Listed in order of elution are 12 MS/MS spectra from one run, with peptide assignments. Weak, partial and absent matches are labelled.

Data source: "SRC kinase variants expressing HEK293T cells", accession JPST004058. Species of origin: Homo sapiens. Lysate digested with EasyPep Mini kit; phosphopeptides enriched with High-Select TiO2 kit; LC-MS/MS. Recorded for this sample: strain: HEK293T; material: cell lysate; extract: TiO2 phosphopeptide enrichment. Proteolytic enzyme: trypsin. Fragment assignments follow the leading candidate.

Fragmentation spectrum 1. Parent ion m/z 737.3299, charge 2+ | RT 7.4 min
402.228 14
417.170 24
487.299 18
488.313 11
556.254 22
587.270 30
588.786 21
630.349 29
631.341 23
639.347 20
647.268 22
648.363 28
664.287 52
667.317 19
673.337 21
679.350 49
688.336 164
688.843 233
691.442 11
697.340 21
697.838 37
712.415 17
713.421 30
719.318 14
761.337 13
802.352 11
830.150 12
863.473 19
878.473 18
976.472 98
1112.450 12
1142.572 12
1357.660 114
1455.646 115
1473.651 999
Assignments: 487.299 = y4, 712.415 = y6, 976.472 = y8, 878.473 = y8-H3PO4, 664.287 = y11-H2O++, 761.337 = b7-H3PO4, 688.336 = parent-H3PO4++, 1473.651 = parent, 688.843 = parent-H3PO4++ iso1
Match: KTST[+79.9663]PS[+79.9663]PQPSKR
Assignment confidence: less likely
Not ruled out: KT[+79.9663]STPS[+79.9663]PQPSKR, less likely; KTS[+79.9663]TPS[+79.9663]PQPSKR, less likely
Localization is not certain.

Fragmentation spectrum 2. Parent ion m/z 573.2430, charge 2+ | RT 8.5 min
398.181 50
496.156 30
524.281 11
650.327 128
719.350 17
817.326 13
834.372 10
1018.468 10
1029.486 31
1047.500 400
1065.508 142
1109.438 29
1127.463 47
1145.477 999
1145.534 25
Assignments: 650.327 = y5, 817.326 = y6, 496.156 = b4, 719.350 = y6-H3PO4, 834.372 = y7-H3PO4, 398.181 = b4-H3PO4, 1145.477 = parent
Match: GRDS[+79.9663]PYQSR
Assignment confidence: highly likely
Chemical formula: C43H69N16O19P
Precursor mass error: +4.5 ppm
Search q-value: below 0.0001

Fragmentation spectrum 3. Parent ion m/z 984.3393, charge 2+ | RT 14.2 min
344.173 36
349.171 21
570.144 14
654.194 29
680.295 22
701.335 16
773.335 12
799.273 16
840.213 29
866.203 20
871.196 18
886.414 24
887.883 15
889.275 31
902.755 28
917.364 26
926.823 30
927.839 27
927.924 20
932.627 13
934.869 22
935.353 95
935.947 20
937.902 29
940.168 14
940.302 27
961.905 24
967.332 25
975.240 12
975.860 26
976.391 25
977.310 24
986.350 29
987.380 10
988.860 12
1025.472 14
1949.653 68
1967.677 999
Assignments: 349.171 = y3, 773.335 = y7, 886.414 = y8, 570.144 = b5, 935.353 = parent-H3PO4++, 1967.677 = parent
Match: GS[+79.9663]ETDTDS[+79.9663]EIHESASDK
Assignment confidence: about even
Not ruled out: GS[+79.9663]ETDT[+79.9663]DSEIHESASDK, less likely; GSET[+79.9663]DTDS[+79.9663]EIHESASDK, less likely; GSET[+79.9663]DT[+79.9663]DSEIHESASDK, less likely
Localization is not certain.

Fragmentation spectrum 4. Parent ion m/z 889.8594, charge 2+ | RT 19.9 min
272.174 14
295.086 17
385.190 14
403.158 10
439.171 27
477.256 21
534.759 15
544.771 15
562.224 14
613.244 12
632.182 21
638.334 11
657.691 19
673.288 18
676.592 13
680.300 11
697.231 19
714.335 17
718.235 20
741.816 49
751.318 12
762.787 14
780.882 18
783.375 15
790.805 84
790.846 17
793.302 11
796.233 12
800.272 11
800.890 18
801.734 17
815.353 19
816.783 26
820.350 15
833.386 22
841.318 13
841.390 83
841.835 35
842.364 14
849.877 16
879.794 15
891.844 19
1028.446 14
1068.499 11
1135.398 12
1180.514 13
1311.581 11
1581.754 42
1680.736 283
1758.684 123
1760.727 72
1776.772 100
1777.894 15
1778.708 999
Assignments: 272.174 = y2, 439.171 = y3, 815.353 = y6, 1068.499 = y9, 534.759 = y9++, 790.805 = y13++, 673.288 = y11-H2O++, 741.816 = y13-H3PO4++, 613.244 = b6-H3PO4, 1778.708 = parent
Match: TPGC[+57.0215]QS[+79.9663]PGVGRYS[+79.9663]PR
Assignment confidence: highly likely
Chemical formula: C67H109N23O28P2S
Precursor mass error: +1.9 ppm

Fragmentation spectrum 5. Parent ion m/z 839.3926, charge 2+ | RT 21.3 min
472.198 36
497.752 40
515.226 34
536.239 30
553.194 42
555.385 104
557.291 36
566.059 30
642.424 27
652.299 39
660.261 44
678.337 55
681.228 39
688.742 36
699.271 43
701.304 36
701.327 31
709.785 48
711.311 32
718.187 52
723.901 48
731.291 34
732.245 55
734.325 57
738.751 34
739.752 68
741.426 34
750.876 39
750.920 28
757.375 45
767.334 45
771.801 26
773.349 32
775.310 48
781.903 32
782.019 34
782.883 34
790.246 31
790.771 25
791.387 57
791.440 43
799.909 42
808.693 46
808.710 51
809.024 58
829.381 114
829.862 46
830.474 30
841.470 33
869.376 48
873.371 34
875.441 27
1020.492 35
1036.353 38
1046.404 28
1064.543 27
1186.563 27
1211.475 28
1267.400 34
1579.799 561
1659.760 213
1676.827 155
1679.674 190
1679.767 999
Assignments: 555.385 = y5, 642.424 = y6, 869.376 = b7, 1036.353 = b8, 660.261 = b11++, 709.785 = b12++, 553.194 = b9-H2O++
Match: RRTNS[+79.9663]SSS[+79.9663]SPVVLK
Assignment confidence: less likely
Not ruled out: RRTNSS[+79.9663]SS[+79.9663]SPVVLK, less likely; RRT[+79.9663]NSSSS[+79.9663]SPVVLK, less likely; RRTNSSS[+79.9663]S[+79.9663]SPVVLK, less likely
Localization is not certain.

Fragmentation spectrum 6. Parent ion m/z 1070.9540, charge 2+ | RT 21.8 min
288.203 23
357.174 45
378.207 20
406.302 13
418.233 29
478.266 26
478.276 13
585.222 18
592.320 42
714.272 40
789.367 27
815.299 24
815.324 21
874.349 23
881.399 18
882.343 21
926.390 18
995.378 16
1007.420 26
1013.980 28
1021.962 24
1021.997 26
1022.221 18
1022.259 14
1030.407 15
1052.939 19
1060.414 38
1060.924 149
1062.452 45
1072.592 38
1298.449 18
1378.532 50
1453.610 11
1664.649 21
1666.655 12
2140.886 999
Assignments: 418.233 = y4, 585.222 = y5, 714.272 = y6, 815.324 = y7, 1030.407 = y9, 1664.649 = y16, 882.343 = y17++, 378.207 = b3, 1007.420 = b10-NH3, 1021.962 = parent-H3PO4++, 1062.452 = parent-NH3++
Match: TYLVNSSDSGSSQTES[+79.9663]PSSK
Assignment confidence: highly likely
Chemical formula: C83H134N23O41P
Precursor mass error: +4.2 ppm
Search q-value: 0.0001

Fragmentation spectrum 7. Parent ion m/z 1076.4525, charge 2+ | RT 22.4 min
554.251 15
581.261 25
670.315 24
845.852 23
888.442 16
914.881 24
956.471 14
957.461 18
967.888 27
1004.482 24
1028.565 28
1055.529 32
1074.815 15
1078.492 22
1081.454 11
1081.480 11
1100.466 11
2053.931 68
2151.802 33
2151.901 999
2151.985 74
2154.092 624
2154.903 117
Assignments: 554.251 = y4, 845.852 = y16++, 967.888 = y19-NH3++, 956.471 = b11-H3PO4, 2151.901 = parent
Match: LSSSSPGATVS[+79.9663]PSSSDAEYDK
Assignment confidence: less likely
Not ruled out: LSSSSPGATVSPSSS[+79.9663]DAEYDK, less likely; LSSSSPGATVSPSS[+79.9663]SDAEYDK, less likely; LSSSSPGATVSPS[+79.9663]SSDAEYDK, less likely
Localization is not certain.

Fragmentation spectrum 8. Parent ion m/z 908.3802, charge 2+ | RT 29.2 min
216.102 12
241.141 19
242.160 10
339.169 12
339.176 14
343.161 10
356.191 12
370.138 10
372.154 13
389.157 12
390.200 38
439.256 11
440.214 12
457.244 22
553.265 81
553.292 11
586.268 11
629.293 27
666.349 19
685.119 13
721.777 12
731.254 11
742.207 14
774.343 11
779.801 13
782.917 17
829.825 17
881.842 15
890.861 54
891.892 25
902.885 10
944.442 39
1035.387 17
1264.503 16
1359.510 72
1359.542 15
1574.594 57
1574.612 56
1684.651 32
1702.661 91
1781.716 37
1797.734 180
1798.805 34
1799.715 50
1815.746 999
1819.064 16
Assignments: 390.200 = y4, 553.265 = y5, 666.349 = y6, 944.442 = y8, 1359.510 = y11, 1574.612 = y13, 1702.661 = y14, 356.191 = b3, 457.244 = b4, 629.293 = b6, 1035.387 = b8, 721.777 = y12-H2O++, 1684.651 = y14-H2O, 339.169 = b3-NH3, 440.214 = b4-NH3, 1815.746 = parent
Match: IQNTGDY[+79.9663]YDLYGGEK
Assignment confidence: highly likely
Not ruled out: IQNTGDYY[+79.9663]DLYGGEK, less likely
Localization is not certain.
Chemical formula: C77H111N18O31P
Precursor mass error: +3.2 ppm
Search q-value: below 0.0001

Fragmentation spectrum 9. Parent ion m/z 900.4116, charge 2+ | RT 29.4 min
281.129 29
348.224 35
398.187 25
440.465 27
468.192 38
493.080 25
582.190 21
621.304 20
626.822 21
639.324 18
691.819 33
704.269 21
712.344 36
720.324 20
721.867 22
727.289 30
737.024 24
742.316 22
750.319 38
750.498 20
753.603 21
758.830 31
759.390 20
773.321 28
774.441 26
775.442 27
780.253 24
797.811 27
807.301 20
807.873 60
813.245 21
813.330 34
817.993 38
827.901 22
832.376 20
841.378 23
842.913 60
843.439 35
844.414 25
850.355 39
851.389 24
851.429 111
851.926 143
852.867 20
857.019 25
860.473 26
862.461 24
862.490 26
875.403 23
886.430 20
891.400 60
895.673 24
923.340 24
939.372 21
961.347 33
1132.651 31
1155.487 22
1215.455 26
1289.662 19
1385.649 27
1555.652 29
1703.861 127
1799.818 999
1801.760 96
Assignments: 774.441 = y7, 1385.649 = y13, 807.873 = y16++, 582.190 = b6, 939.372 = b10, 720.324 = y14-NH3++, 742.316 = b9-H3PO4, 841.378 = b10-H3PO4, 851.429 = parent-H3PO4++, 891.400 = parent-H2O++, 851.926 = parent-H3PO4++ iso1
Match: GQGTAS[+79.9663]SGNVSDLAQTVK
Assignment confidence: about even
Not ruled out: GQGTASS[+79.9663]GNVSDLAQTVK, less likely
Localization is not certain.

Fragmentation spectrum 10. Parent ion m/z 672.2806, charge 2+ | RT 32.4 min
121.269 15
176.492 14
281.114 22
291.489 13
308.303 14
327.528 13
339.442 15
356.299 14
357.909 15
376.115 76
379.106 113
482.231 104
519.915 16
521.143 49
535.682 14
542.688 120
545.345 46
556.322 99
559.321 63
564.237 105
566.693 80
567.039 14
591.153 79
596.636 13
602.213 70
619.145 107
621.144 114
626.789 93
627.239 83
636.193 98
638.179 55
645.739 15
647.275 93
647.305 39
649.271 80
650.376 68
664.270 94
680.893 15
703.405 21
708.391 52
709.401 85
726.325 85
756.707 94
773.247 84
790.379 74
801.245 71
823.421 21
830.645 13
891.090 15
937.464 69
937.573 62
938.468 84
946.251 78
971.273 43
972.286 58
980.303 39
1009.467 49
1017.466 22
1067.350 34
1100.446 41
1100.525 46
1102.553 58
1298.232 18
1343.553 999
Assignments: 708.391 = y6, 823.421 = y7, 937.464 = y8, 1100.525 = y9, 521.143 = b3, 971.273 = b7, 619.145 = b4-NH3, 379.106 = a2, 1343.553 = parent
Match: Y[+79.9663]YNDYGDIIK
Assignment confidence: highly likely
Chemical formula: C59H83N12O22P
Precursor mass error: -1.2 ppm
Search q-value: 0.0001

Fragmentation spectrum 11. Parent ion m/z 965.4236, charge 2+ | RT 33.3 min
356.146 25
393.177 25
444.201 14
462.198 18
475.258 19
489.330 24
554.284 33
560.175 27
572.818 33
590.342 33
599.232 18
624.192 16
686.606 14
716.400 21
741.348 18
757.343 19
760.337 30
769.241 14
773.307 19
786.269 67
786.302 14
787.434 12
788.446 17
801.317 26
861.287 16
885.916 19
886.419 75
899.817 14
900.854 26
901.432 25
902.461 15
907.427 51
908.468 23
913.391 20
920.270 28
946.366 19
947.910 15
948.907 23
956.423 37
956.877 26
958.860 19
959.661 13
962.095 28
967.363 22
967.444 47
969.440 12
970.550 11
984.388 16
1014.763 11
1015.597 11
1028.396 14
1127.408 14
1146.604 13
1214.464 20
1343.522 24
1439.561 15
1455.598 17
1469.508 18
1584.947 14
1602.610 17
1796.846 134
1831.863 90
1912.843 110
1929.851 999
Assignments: 475.258 = y4, 716.400 = y6, 787.434 = y7, 902.461 = y8, 393.177 = b3, 560.175 = b4, 786.269 = b6, 1028.396 = b8, 1214.464 = b10, 1455.598 = b12, 760.337 = y13-H2O++, 462.198 = b4-H3PO4, 769.241 = b6-NH3, 956.423 = parent-H2O++, 1929.851 = parent
Match: QYTS[+79.9663]PEEIDAQLQAEK
Assignment confidence: highly likely
Chemical formula: C79H125N20O34P
Precursor mass error: -4.1 ppm
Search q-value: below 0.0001

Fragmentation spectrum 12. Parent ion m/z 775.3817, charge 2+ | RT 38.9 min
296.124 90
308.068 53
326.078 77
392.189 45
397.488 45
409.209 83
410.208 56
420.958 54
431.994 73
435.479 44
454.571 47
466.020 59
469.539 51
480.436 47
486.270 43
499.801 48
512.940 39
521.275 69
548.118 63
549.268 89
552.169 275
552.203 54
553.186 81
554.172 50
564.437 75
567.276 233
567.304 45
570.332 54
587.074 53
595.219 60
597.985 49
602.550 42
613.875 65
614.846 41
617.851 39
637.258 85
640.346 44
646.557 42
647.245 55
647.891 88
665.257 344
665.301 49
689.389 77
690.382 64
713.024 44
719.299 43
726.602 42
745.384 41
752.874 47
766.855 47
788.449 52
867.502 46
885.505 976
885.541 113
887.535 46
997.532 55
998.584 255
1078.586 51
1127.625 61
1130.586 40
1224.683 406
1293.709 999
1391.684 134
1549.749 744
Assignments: 689.389 = y6, 788.449 = y7, 885.505 = y8, 998.584 = y9, 499.801 = y9++, 1127.625 = y10, 1224.683 = y11, 1391.684 = y12, 326.078 = b3, 552.169 = b5, 665.257 = b6, 867.502 = y8-H2O, 1293.709 = y12-H3PO4, 308.068 = b3-H2O, 567.276 = b6-H3PO4, 647.245 = b6-H2O, 637.258 = a6, 766.855 = parent-NH3++, 1549.749 = parent
Match: ASS[+79.9663]PELPVSVENIK
Assignment confidence: highly likely
Not ruled out: AS[+79.9663]SPELPVSVENIK, less likely
Localization is not certain.
Chemical formula: C64H109N16O26P
Precursor mass error: +3.3 ppm
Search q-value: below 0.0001